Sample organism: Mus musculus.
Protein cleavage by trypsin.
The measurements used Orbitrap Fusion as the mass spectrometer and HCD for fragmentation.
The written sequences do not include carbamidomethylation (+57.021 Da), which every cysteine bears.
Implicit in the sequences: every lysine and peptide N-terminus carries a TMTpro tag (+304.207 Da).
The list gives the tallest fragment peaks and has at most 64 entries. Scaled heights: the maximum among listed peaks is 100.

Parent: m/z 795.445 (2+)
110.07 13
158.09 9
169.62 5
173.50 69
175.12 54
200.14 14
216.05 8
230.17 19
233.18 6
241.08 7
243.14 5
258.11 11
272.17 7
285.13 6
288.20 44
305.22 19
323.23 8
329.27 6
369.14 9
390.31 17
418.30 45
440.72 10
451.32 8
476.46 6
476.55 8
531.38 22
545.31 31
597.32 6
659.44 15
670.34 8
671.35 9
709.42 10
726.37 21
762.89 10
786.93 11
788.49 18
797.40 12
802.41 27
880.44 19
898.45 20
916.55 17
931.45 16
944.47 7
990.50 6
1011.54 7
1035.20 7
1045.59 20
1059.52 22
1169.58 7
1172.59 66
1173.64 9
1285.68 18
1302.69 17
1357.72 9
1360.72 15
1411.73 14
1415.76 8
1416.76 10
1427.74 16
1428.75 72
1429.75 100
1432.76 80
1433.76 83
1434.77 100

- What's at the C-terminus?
  R (arginine).

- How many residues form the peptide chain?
  The peptide is 10 residues long.

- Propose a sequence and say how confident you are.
  LLQEQEQELR
Probability: 99%
Next best: none

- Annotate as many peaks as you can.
  175.12: y1, 288.20: y2, 545.31: y4, 802.41: y6, 931.45: y7, 1059.52: y8, 1172.59: y9, 418.30: b1, 531.38: b2, 659.44: b3, 788.49: b4, 916.55: b5, 1045.59: b6, 1173.64: b7, 1302.69: b8, 158.09: y1-NH3, 390.31: a1, 786.93: precursor-NH3^2, 305.22: tag ion

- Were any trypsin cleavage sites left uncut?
  Zero missed sites.

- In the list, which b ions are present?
  b1, b2, b3, b4, b5, b6, b7 and b8.

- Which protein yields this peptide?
  Protein regulator of cytokinesis 1 (Prc1, Q99K43), residues 123 to 132.